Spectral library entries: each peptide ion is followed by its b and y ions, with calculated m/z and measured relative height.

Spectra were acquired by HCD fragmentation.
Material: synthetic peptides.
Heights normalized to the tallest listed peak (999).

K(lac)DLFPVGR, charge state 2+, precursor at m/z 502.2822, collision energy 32
- mz:175.119 int:114 = y1
- mz:214.634 int:17 = y4 2+
- mz:232.140 int:110 = y2
- mz:316.150 int:573 = b2
- mz:331.209 int:50 = y3
- mz:337.181 int:1 = b5 2+
- mz:428.262 int:999 = y4
- mz:429.234 int:939 = b3
- mz:575.330 int:437 = y5
- mz:673.356 int:3 = b5
- mz:688.414 int:504 = y6
- mz:803.441 int:294 = y7

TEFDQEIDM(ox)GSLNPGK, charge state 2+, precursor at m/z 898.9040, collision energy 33
- mz:147.113 int:121 = y1
- mz:204.134 int:186 = y2
- mz:231.098 int:554 = b2
- mz:301.187 int:999 = y3
- mz:378.166 int:79 = b3
- mz:415.230 int:268 = y4
- mz:493.193 int:54 = b4
- mz:528.314 int:71 = y5
- mz:615.346 int:47 = y6
- mz:621.251 int:30 = b5
- mz:672.367 int:117 = y7
- mz:750.294 int:69 = b6
- mz:819.403 int:96 = y8
- mz:863.378 int:24 = b7
- mz:934.430 int:270 = y9
- mz:978.405 int:20 = b8
- mz:1047.514 int:193 = y10
- mz:1176.557 int:105 = y11
- mz:1304.615 int:58 = y12
- mz:1419.642 int:51 = y13
- mz:1566.710 int:26 = y14

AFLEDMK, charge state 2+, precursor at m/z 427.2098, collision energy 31
- mz:147.113 int:388 = y1
- mz:219.113 int:359 = b2
- mz:278.153 int:460 = y2
- mz:332.197 int:39 = b3
- mz:391.691 int:19 = y6 2+
- mz:393.180 int:194 = y3
- mz:461.239 int:8 = b4
- mz:522.223 int:288 = y4
- mz:635.307 int:999 = y5
- mz:707.307 int:8 = b6
- mz:782.375 int:130 = y6

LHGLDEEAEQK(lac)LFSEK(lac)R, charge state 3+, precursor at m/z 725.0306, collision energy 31
- mz:175.119 int:579 = y1
- mz:251.150 int:161 = b2
- mz:296.158 int:23 = y4 2+
- mz:308.172 int:71 = b3
- mz:369.693 int:34 = y5 2+
- mz:375.235 int:262 = y2
- mz:397.688 int:19 = b7 2+
- mz:421.256 int:47 = b4
- mz:426.235 int:39 = y6 2+
- mz:433.206 int:59 = b8 2+
- mz:504.278 int:120 = y3
- mz:526.293 int:42 = y7 2+
- mz:536.283 int:79 = b5
- mz:561.757 int:62 = b10 2+
- mz:590.322 int:47 = y8 2+
- mz:591.310 int:956 = y4
- mz:654.843 int:17 = y9 2+
- mz:661.815 int:199 = b11 2+
- mz:665.325 int:163 = b6
- mz:718.357 int:71 = b12 2+
- mz:738.378 int:999 = y5
- mz:791.891 int:26 = b13 2+
- mz:794.368 int:218 = b7
- mz:851.462 int:588 = y6
- mz:865.405 int:242 = b8
- mz:994.448 int:126 = b9
- mz:1030.500 int:4 = y16 2+
- mz:1051.578 int:232 = y7
- mz:1122.506 int:236 = b10
- mz:1179.637 int:41 = y8
- mz:1308.679 int:7 = y9
- mz:1322.622 int:108 = b11
- mz:1379.717 int:7 = y10
- mz:1435.706 int:16 = b12
- mz:1508.759 int:4 = y11

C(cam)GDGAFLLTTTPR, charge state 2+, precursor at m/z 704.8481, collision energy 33
- mz:175.119 int:999 = y1
- mz:218.059 int:206 = b2
- mz:272.172 int:351 = y2
- mz:333.086 int:337 = b3
- mz:373.219 int:94 = y3
- mz:390.108 int:75 = b4
- mz:461.145 int:104 = b5
- mz:474.267 int:101 = y4
- mz:575.315 int:481 = y5
- mz:608.213 int:57 = b6
- mz:688.399 int:495 = y6
- mz:801.483 int:431 = y7
- mz:948.551 int:440 = y8
- mz:1076.610 int:149 = y10
- mz:1191.637 int:113 = y11

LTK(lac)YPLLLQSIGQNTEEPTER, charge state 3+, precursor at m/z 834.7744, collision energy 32
- mz:175.119 int:245 = y1
- mz:215.139 int:111 = b2
- mz:304.162 int:62 = y2
- mz:316.156 int:23 = y5 2+
- mz:338.189 int:14 = b5 2+
- mz:405.209 int:58 = y3
- mz:415.255 int:256 = b3
- mz:502.262 int:999 = y4
- mz:507.815 int:53 = b8 2+
- mz:571.845 int:6 = b9 2+
- mz:578.318 int:222 = b4
- mz:615.361 int:98 = b10 2+
- mz:631.305 int:267 = y5
- mz:637.305 int:26 = y11 2+
- mz:675.371 int:63 = b5
- mz:680.821 int:33 = y12 2+
- mz:744.850 int:30 = y13 2+
- mz:760.347 int:394 = y6
- mz:788.455 int:267 = b6
- mz:801.392 int:24 = y14 2+
- mz:861.395 int:270 = y7
- mz:901.539 int:423 = b7
- mz:963.002 int:13 = y17 2+
- mz:975.438 int:386 = y8
- mz:1014.623 int:104 = b8
- mz:1049.557 int:40 = b18 2+
- mz:1103.496 int:167 = y9
- mz:1160.518 int:809 = y10
- mz:1229.714 int:13 = b10
- mz:1273.602 int:187 = y11
- mz:1360.634 int:240 = y12
- mz:1488.693 int:84 = y13

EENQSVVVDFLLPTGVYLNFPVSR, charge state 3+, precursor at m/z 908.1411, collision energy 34
- mz:175.119 int:94 = y1
- mz:259.092 int:43 = b2
- mz:458.272 int:204 = y4
- mz:501.194 int:37 = b4
- mz:588.226 int:37 = b5
- mz:605.341 int:135 = y5
- mz:675.364 int:65 = y12 2+
- mz:687.294 int:114 = b6
- mz:719.383 int:208 = y6
- mz:786.363 int:112 = b7
- mz:832.468 int:197 = y7
- mz:885.431 int:42 = b8
- mz:995.531 int:402 = y8
- mz:1000.458 int:113 = b9
- mz:1094.599 int:76 = y9
- mz:1147.527 int:65 = b10
- mz:1151.621 int:216 = y10
- mz:1252.668 int:121 = y11
- mz:1349.721 int:999 = y12
- mz:1462.805 int:78 = y13

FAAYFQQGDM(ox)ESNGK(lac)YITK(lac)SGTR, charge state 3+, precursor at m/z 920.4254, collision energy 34
- mz:175.119 int:188 = y1
- mz:219.113 int:243 = b2
- mz:276.167 int:24 = y2
- mz:290.150 int:263 = b3
- mz:310.672 int:14 = y5 2+
- mz:333.188 int:157 = y3
- mz:361.196 int:40 = y6 2+
- mz:420.220 int:384 = y4
- mz:453.213 int:53 = b4
- mz:600.282 int:39 = b5
- mz:620.336 int:302 = y5
- mz:721.384 int:896 = y6
- mz:728.340 int:48 = b6
- mz:834.468 int:701 = y7
- mz:856.399 int:59 = b7
- mz:913.420 int:19 = b8
- mz:997.531 int:999 = y8
- mz:1016.468 int:18 = y17 2+
- mz:1028.447 int:34 = b9
- mz:1197.647 int:115 = y9
- mz:1254.669 int:210 = y10
- mz:1304.525 int:35 = b11
- mz:1368.712 int:93 = y11
- mz:1455.744 int:72 = y12
- mz:1562.622 int:55 = b14
- mz:1584.786 int:18 = y13

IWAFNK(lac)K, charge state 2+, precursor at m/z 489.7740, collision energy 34
- mz:147.113 int:295 = y1
- mz:300.171 int:192 = b2
- mz:347.229 int:347 = y2
- mz:461.272 int:317 = y3
- mz:608.340 int:320 = y4
- mz:679.377 int:999 = y5
- mz:865.457 int:276 = y6

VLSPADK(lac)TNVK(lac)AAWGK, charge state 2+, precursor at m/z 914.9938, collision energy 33
- mz:147.113 int:267 = y1
- mz:204.134 int:999 = y2
- mz:300.192 int:52 = b3
- mz:390.214 int:967 = y3
- mz:397.245 int:155 = b4
- mz:461.251 int:634 = y4
- mz:468.282 int:46 = b5
- mz:532.288 int:795 = y5
- mz:732.404 int:586 = y6
- mz:813.430 int:33 = b14 2+
- mz:831.472 int:170 = y7
- mz:945.515 int:183 = y8
- mz:1046.563 int:68 = y9

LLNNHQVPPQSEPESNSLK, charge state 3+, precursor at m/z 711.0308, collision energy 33
- mz:147.113 int:616 = y1
- mz:260.197 int:110 = y2
- mz:347.229 int:343 = y3
- mz:387.703 int:354 = y7 2+
- mz:458.754 int:156 = b8 2+
- mz:548.304 int:283 = y5
- mz:571.309 int:132 = b10 2+
- mz:592.320 int:150 = b5
- mz:608.296 int:136 = y11 2+
- mz:656.823 int:882 = y12 2+
- mz:679.347 int:899 = b12 2+
- mz:706.357 int:194 = y13 2+
- mz:720.379 int:375 = b6
- mz:774.399 int:908 = y7
- mz:819.447 int:999 = b7
- mz:952.958 int:154 = y17 2+
- mz:990.474 int:320 = y9
- mz:992.990 int:185 = b18 2+
- mz:1215.585 int:244 = y11

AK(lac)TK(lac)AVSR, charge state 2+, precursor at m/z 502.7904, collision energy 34
- mz:175.119 int:117 = y1
- mz:262.151 int:86 = y2
- mz:272.160 int:183 = b2
- mz:316.690 int:12 = y5 2+
- mz:361.219 int:76 = y3
- mz:367.214 int:20 = y6 2+
- mz:373.208 int:106 = b3
- mz:432.257 int:219 = y4
- mz:467.272 int:66 = y7 2+
- mz:573.324 int:11 = b4
- mz:632.373 int:255 = y5
- mz:733.420 int:999 = y6
- mz:933.536 int:25 = y7

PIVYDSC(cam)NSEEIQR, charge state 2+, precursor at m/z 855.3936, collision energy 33
- mz:175.119 int:999 = y1
- mz:211.144 int:528 = b2
- mz:310.213 int:230 = b3
- mz:416.262 int:73 = y3
- mz:761.379 int:107 = y6
- mz:875.422 int:82 = y7
- mz:1035.452 int:87 = y8
- mz:1122.484 int:399 = y9
- mz:1237.511 int:247 = y10
- mz:1400.575 int:463 = y11
- mz:1499.643 int:395 = y12